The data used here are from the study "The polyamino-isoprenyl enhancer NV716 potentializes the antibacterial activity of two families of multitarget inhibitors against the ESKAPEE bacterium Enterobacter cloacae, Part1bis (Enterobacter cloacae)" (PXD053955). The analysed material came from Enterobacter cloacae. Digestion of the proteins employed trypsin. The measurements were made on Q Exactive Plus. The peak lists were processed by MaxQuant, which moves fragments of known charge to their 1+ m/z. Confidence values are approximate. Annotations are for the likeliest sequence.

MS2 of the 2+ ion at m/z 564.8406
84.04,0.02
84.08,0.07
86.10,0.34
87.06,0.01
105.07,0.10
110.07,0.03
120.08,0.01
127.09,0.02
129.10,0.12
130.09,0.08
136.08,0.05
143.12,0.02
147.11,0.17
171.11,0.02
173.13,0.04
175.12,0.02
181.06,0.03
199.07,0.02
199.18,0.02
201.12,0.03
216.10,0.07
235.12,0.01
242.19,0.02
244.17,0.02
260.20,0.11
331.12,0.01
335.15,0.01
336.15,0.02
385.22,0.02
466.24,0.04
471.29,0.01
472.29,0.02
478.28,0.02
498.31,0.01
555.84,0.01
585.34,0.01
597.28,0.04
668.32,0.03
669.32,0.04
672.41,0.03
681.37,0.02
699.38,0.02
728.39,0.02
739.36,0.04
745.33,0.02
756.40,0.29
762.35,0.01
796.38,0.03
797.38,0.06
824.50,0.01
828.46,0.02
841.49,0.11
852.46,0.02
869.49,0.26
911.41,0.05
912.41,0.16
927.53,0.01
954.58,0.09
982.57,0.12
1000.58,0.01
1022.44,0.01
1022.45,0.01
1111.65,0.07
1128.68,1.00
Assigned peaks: immonium E-H2O at 84.04; immonium K-NH3 at 84.08; immonium L/I at 86.10; immonium N at 87.06; y1-H2O at 129.10; y1-NH3 at 130.09; y1 at 147.11; y2-H2O at 242.19; y2 at 260.20; b3 at 385.22; y9-NH3++ at 478.28; b4 at 498.31; precursor-H2O++ at 555.84; b5 at 585.34; b6-H2O at 681.37; b6 at 699.38; b7 at 756.40; a8 at 841.49; b8-NH3 at 852.46; b8 at 869.49; a9 at 954.58; b9 at 982.57; precursor at 1128.68
Interpretation: RVEISNGLLK
How sure: firm
Close rivals: none in contention
Modified residues: none; Chemical formula: C49H89N15O15; Mass error: +0.3 ppm; Intensity explained: 70%; Bonds covered: 7 of 9